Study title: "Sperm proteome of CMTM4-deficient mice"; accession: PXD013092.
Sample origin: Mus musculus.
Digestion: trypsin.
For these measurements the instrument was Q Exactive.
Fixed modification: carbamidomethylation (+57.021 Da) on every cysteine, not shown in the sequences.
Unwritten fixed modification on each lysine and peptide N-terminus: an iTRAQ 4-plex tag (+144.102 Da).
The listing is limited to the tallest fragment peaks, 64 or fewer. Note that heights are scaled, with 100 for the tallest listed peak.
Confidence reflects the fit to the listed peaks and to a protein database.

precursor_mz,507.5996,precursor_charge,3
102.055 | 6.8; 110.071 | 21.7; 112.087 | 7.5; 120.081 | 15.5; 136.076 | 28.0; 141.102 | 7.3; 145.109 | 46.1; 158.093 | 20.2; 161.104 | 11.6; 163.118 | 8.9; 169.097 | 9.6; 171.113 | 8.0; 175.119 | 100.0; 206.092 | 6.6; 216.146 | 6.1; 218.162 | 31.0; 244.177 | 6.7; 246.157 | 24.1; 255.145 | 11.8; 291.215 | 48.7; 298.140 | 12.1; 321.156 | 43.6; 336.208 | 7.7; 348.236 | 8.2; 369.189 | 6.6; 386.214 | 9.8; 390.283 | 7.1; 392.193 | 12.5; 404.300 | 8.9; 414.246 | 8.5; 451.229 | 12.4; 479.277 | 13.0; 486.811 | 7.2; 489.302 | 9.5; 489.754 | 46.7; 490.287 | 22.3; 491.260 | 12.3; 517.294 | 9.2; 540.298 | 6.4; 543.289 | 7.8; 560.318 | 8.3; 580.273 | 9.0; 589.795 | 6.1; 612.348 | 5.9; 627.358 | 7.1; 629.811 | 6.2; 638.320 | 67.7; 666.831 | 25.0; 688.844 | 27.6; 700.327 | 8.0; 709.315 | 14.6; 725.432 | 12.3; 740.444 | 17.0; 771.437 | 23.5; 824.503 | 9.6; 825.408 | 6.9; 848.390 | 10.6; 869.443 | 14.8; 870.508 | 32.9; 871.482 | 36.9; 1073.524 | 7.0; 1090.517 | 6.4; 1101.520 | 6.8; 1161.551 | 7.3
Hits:
- TPAEIREEFER - 99%
PTMs: only the fixed ones | Chemical formula: C63[13C]3H105N18[15N]O22 | Calculated mass: 1519.7753 Da | Precursor error: +1.1 ppm | Matched intensity: 43% | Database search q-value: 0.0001 | Order not shown by the fragments: I5-R6, F9-E10
Matched peaks:
immonium E: 102.06
immonium R-NH3: 112.09
immonium F: 120.08
intact tag: 145.11
y1-NH3: 158.09
y1: 175.12
a1: 218.16
b1: 246.16
int. PAE: 298.14
b3: 414.25
y3: 451.23
y7++: 489.75
b4: 543.29
y4: 580.27
y9++: 589.80
y10-NH3++: 629.81
y10++: 638.32
y5: 709.32
y6-NH3: 848.39
y8-NH3: 1090.52
y9-NH3: 1161.55